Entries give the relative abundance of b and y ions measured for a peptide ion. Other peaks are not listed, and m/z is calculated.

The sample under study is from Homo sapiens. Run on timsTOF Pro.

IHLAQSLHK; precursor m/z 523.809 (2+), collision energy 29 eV
683.38 ... 100% y6,
251.15 ... 93% b2,
796.47 ... 85% y7,
364.23 ... 36% b3,
650.36 ... 29% b6,
763.45 ... 29% b7,
435.27 ... 24% b4,
933.53 ... 19% y8,
484.29 ... 19% y4,
284.17 ... 18% y2,
397.26 ... 18% y3,
612.35 ... 14% y5,
563.33 ... 11% b5,
900.51 ... 8% b8

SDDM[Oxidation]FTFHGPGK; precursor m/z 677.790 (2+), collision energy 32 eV
358.21 ... 100% y4,
743.38 ... 85% y7,
318.09 ... 69% b3,
890.45 ... 60% y8,
301.19 ... 45% y3,
495.27 ... 45% y5

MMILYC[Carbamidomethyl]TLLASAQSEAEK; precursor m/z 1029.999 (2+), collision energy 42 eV
920.43 ... 100% y9,
376.17 ... 70% b3,
652.32 ... 70% b5,
762.36 ... 67% y7,
849.39 ... 55% y8,
812.35 ... 54% b6,
1247.65 ... 51% y12,
489.26 ... 48% b4,
1146.60 ... 45% y11,
1210.60 ... 37% b10,
263.09 ... 35% b2,
691.33 ... 26% y6,
1407.68 ... 26% y13,
1026.48 ... 25% b8,
1033.52 ... 24% y10

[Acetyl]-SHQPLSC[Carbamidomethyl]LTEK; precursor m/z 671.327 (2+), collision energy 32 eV
947.49 ... 100% y8,
395.17 ... 75% b3,
737.35 ... 39% y6,
605.30 ... 35% b5,
965.45 ... 33% b8,
852.37 ... 32% b7,
490.29 ... 25% y4,
1066.50 ... 23% b9,
1075.55 ... 5% y9

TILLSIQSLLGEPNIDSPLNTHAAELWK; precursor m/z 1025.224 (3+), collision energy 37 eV
328.22 ... 100% b3,
1082.68 ... 92% b10,
1217.12 ... 68% y22++,
1273.67 ... 56% y23++,
903.46 ... 54% y16++,
215.14 ... 52% b2,
683.86 ... 52% y12++,
646.36 ... 50% y5,
640.34 ... 50% y11++,
528.34 ... 49% b5,
1069.54 ... 49% y9,
996.49 ... 48% y18++,
1430.27 ... 47% y26++,
1053.04 ... 46% y19++,
967.98 ... 45% y17++,
741.37 ... 42% y13++,
441.31 ... 40% b4,
1279.68 ... 36% y11,
641.42 ... 35% b6,
1182.63 ... 35% y10,
1268.75 ... 33% b12,
769.48 ... 32% b7,
969.60 ... 29% b9,
1109.58 ... 22% y20++,
856.51 ... 20% b8,
1153.09 ... 19% y21++,
1479.84 ... 15% b14,
1139.70 ... 10% b11,
1366.71 ... 10% y12,
1317.18 ... 5% y24++

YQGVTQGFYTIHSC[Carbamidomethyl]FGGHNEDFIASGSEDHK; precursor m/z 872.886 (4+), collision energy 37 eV
292.13 ... 100% b2,
1406.61 ... 74% y25++,
349.15 ... 63% b3,
943.45 ... 61% y9,
448.22 ... 59% b4,
759.33 ... 30% y7,
830.36 ... 7% y8

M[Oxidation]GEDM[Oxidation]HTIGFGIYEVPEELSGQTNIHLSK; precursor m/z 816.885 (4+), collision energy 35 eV
776.90 ... 100% y14++,
417.64 ... 82% b7++,
742.81 ... 78% b13++,
856.87 ... 67% b15++,
502.69 ... 62% b9++,
1004.38 ... 61% b9,
807.33 ... 58% b14++,
604.74 ... 57% b11++,
484.29 ... 51% y4,
972.49 ... 49% y17++,
599.33 ... 49% y11++,
1159.59 ... 48% y21++,
826.44 ... 44% y15++,
1090.98 ... 43% b19++,
661.28 ... 43% b12++,
890.96 ... 43% y16++,
812.46 ... 42% y7,
1034.44 ... 42% b18++,
234.14 ... 42% y2,
733.23 ... 41% b6,
905.39 ... 38% b16++,
940.52 ... 33% y8,
1208.47 ... 31% b11,
597.37 ... 28% y5,
834.28 ... 26% b7,
711.41 ... 23% y6,
997.54 ... 20% y9,
1084.57 ... 18% y10,
1321.56 ... 13% b12

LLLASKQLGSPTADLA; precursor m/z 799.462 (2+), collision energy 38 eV
1371.75 ... 100% y14,
389.20 ... 86% y4,
411.30 ... 78% b4,
1187.63 ... 52% y12,
1258.66 ... 51% y13

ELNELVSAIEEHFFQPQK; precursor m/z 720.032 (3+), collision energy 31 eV
780.40 ... 100% y13++,
901.46 ... 60% y15++,
836.94 ... 60% y14++,
486.22 ... 40% b4,
466.24 ... 39% y7++,
357.18 ... 30% b3,
698.37 ... 26% b6,
243.13 ... 24% b2,
530.76 ... 21% y8++,
651.83 ... 21% y10++,
595.29 ... 19% y9++,
599.30 ... 18% b5,
500.28 ... 18% y4,
794.42 ... 18% y6,
647.35 ... 17% y5,
730.86 ... 16% y12++,
893.94 ... 16% b15++,
687.35 ... 15% y11++,
856.44 ... 15% b8,
372.22 ... 14% y3,
1060.52 ... 12% y8,
1302.65 ... 12% y10,
958.48 ... 10% y16++,
942.46 ... 9% b16++,
785.40 ... 8% b7,
1189.56 ... 4% y9,
931.48 ... 4% y7

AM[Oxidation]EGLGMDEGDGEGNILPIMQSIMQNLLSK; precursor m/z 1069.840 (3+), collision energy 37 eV
751.91 ... 100% y13++,
808.45 ... 86% y14++,
646.84 ... 80% y11++,
1317.13 ... 72% y24++,
833.45 ... 60% y7,
946.54 ... 59% y8,
706.29 ... 50% b7

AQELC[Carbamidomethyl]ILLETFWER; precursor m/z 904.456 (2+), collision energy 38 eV
941.51 ... 100% b8,
867.40 ... 79% y6,
715.34 ... 50% b6,
1093.57 ... 50% y8,
738.36 ... 48% y5,
980.48 ... 46% y7,
1366.68 ... 39% y10,
490.24 ... 37% y3,
602.26 ... 35% b5,
1206.65 ... 32% y9